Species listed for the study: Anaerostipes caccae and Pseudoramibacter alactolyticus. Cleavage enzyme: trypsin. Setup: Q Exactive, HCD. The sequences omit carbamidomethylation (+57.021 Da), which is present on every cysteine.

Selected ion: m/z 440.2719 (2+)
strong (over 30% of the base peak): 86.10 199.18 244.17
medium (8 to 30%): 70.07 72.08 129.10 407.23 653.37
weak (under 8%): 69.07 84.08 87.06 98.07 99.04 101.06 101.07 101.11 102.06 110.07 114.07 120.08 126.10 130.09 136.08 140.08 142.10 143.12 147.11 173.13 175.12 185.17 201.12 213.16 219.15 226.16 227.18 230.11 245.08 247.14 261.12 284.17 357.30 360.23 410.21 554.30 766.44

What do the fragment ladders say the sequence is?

The precursor at m/z 440.2719, charge 2+, has a neutral mass of 878.529 Da.

From the C-terminus, the y series, with water plus one proton (19.018) as its origin:
y1 147.11: +128.09 = K
y2 244.17: +97.06 = P
y3 407.23: +163.06 = Y
y4 554.30: +147.07 = F
y5 653.37: +99.07 = V
From: last y ion; to: whole peptide (MH+); difference: 226.17 = maybe L/I + L/I

These steps get as far as (226.17 Da)VFYPK, leaving the gaps open.

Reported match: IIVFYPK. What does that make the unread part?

226.17 Da is II, whose residues add up to 226.168.
Peptide mass: 878.527 Da (calculated).

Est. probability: 0.99
Annotation: 86.10: imm. L/I | 244.17: y2 | 199.18: a2 | 653.37: y5 | 70.07: imm. P | 72.08: imm. V | 407.23: y3 | 129.10: y1-H2O | 136.08: imm. Y | 227.18: b2 | 120.08: imm. F | 247.14: VF internal | 84.08: imm. K-NH3 | 147.11: y1 | 554.30: y4 | 219.15: VF-CO internal | 226.16: y2-H2O | 360.23: IVF internal | 213.16: IV internal | 185.17: IV-CO internal | 130.09: y1-NH3 | 410.21: VFY internal | 261.12: YP internal | 101.11: imm. K